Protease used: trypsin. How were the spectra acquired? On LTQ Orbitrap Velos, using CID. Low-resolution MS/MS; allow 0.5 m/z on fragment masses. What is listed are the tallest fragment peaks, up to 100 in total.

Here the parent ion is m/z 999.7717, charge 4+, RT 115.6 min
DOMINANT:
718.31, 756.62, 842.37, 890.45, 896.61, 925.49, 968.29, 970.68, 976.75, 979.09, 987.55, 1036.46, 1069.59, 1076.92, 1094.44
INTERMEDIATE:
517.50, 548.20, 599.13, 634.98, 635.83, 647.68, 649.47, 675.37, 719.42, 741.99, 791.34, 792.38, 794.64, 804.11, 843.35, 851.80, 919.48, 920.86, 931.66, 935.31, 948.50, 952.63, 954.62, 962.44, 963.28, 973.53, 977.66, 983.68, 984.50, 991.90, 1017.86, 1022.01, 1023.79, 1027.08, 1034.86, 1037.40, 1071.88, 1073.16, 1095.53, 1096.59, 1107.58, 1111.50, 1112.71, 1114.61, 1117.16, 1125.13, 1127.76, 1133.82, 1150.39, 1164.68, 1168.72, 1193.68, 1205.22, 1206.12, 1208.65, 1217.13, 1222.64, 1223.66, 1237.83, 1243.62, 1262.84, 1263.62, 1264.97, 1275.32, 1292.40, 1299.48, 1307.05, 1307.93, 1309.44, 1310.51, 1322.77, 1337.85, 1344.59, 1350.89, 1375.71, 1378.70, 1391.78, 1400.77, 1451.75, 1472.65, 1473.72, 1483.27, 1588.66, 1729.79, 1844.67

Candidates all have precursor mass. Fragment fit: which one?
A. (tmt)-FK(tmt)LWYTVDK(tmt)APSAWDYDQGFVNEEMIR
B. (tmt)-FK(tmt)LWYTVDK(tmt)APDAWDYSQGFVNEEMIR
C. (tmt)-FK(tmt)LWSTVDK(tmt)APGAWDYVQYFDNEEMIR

Candidate B. The matched b and y ions number 25 for A, 36 for B and 15 for C.

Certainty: very high
Marked peaks: 842.37 b15+++ | 968.29 b18+++ | 970.68 b10++ | 925.49 b17+++ | 896.61 b16+++ | 1076.92 b12++ | 1036.46 b20+++ | 890.45 y7 | 1094.44 y9 | 1069.59 b21+++ | 756.62 b8++ | 1472.65 y12 | 1095.53 y9 M+1 | 1205.22 b14++ | 791.34 y6 | 1400.77 y22++ | 1262.84 b15++ | 1309.44 y11 | 649.47 b6++ | 935.31 b9++ | 1844.67 y15 | 599.13 b5++ | 1344.59 b16++ | 1473.72 y12 M+1 | 792.38 y6 M+1 | 1222.64 y10 | 1451.75 b18++ | 794.64 y13++ | 1168.72 a5 | 517.50 b4++ | 548.20 y4 | 1223.66 y10 M+1 | 1150.39 b23+++